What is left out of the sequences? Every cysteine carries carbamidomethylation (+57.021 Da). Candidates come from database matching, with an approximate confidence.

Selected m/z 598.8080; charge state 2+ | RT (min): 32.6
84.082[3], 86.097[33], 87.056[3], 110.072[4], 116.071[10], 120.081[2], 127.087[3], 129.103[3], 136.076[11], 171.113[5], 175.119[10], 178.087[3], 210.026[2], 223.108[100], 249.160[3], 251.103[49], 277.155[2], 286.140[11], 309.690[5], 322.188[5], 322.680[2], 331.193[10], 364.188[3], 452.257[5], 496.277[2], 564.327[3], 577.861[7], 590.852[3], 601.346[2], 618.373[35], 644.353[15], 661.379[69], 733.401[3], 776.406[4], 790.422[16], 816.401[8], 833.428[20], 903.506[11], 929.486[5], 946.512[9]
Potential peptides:
1. SYLGDPAK[Carbamyl]FR, 0.90
PTMs: carbamylation on K8
Precursor error: +2.4 ppm
Matched intensity: 76%
Backbone bonds with an ion: 7 of 9
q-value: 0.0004
Precursor neutral mass: 1195.601 Da
Order not shown by the fragments: S1-Y2, A7-K8
Fragment assignments: 223.108 -> a2 | 661.379 -> y5 | 251.103 -> b2 | 86.097 -> imm(L/I) | 833.428 -> y7 | 644.353 -> y5-NH3 | 286.140 -> internal LGD | 136.076 -> imm(Y) | 175.119 -> y1 | 331.193 -> y5 2+ | 946.512 -> y8 | 816.401 -> y7-NH3 | 929.486 -> y8-NH3 | 322.188 -> y2 | 171.113 -> internal LG | 776.406 -> y6 | 364.188 -> b3 | 249.160 -> internal YL-CO | 564.327 -> y4 | 322.680 -> y5-NH3 2+ | 120.081 -> imm(F) | 277.155 -> internal YL

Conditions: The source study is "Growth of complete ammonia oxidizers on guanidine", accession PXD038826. Source organism: Candidatus Nitrospira inopinata. Proteins were cut into peptides with trypsin. Data were collected with HCD fragmentation on Q Exactive HF.